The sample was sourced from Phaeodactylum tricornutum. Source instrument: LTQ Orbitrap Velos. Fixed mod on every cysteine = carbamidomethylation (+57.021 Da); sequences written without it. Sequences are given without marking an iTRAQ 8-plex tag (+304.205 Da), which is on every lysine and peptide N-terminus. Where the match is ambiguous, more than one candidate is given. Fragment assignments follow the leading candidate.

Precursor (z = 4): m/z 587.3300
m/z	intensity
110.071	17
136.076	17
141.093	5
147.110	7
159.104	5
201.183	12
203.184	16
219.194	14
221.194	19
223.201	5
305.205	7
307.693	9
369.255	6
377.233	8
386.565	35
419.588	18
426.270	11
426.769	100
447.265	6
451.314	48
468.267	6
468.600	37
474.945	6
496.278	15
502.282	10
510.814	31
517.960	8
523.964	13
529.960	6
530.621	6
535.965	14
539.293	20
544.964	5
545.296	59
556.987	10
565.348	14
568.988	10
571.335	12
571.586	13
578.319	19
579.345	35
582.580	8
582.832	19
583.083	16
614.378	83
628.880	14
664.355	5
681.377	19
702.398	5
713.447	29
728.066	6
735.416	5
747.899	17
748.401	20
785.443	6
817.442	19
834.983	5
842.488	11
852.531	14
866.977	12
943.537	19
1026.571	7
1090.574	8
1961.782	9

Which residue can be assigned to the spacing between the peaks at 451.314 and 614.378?
The step is 163.064; tyrosine (Y) has residue mass 163.063 and matches it.

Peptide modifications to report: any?
Yes. Modification list: oxidation on M7.

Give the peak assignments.
y1+ +K = 451.314 | y2+ +Y = 614.378 | y2++ = 307.693 | y3+ +V = 713.447 | y4+ +E = 842.488 | y5+ +T = 943.537 | y6+ +M(+15.99) = 1090.574 | y10++ = 747.899 | b1++ +K = 369.255 | b2+ +D = 852.531 | b2++ = 426.769 | b4++ +PA = 510.814 | b5++ +H = 579.345 | b5+++ = 386.565 | b6++ +V = 628.880 | b6+++ = 419.588 | b7++ +M(+15.99) = 702.398 | b7+++ = 468.600 | b8+++ +T = 502.282 | b9++ +E = 817.442 | b9+++ = 545.296 | b10++ +V = 866.977 | b10+++ = 578.319 | y6-CH4SO+ = 1026.571 | parent-CH4SO++++ = 571.335 | parent-H2O++++ = 582.832 | parent-NH3++++ = 583.083 | imm(H) = 110.071 | imm(Y) = 136.076 | cleaved tag = 305.205 | parent-CH4SO++++ M+1 = 571.586 | y10++ M+1 = 748.401

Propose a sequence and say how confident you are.
KDPAHVM(+15.99)TEVYK, probability 99%

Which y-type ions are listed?
y1, y2, y3, y4, y5, y6 and y10.

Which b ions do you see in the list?
b1, b2, b4, b5, b6, b7, b8, b9 and b10.